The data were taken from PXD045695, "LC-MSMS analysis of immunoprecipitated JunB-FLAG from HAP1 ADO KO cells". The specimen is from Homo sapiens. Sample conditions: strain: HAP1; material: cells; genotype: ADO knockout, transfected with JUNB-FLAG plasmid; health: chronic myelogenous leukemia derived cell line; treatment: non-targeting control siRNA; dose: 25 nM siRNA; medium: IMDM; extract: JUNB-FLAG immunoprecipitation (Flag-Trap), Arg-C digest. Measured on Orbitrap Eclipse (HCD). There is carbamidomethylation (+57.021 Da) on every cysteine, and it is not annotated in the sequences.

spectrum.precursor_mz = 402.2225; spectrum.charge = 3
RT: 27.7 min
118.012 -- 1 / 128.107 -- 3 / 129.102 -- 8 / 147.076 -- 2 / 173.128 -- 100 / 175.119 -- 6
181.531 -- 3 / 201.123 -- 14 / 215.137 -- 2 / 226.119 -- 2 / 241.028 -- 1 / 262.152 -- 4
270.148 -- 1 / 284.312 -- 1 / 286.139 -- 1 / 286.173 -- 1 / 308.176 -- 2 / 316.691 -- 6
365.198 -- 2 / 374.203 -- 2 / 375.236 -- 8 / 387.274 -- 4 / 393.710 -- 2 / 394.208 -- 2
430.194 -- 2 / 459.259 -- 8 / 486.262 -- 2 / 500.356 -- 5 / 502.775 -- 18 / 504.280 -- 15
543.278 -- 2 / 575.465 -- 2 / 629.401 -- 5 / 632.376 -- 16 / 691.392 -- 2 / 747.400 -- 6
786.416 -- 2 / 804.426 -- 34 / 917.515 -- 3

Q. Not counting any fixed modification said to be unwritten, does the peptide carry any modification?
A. Nope.

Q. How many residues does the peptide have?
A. Length: 11 residues.

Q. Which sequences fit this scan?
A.
  SLSLGDKEISR	high, 99%

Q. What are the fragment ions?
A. 173.128 (a2), 175.119 (y1), 201.123 (b2), 262.152 (y2), 270.148 (b3-H2O), 286.139 (int(LGD)), 308.176 (y5-NH3++), 316.691 (y5++), 365.198 (y6-H2O++), 374.203 (y6++), 375.236 (y3), 393.710 (y7-H2O++), 394.208 (y7-NH3++), 430.194 (int(GDKE)), 459.259 (y8++), 486.262 (y4-H2O), 502.775 (y9++), 504.280 (y4), 632.376 (y5), 747.400 (y6), 786.416 (y7-H2O), 804.426 (y7), 917.515 (y8)

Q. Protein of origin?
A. Synergin gamma (SYNRG, Q9UMZ2), residues 1073 to 1083.

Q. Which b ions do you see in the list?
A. b2.

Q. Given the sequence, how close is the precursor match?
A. Using the theoretical m/z of 402.2226, one obtains an error of -0.2 ppm.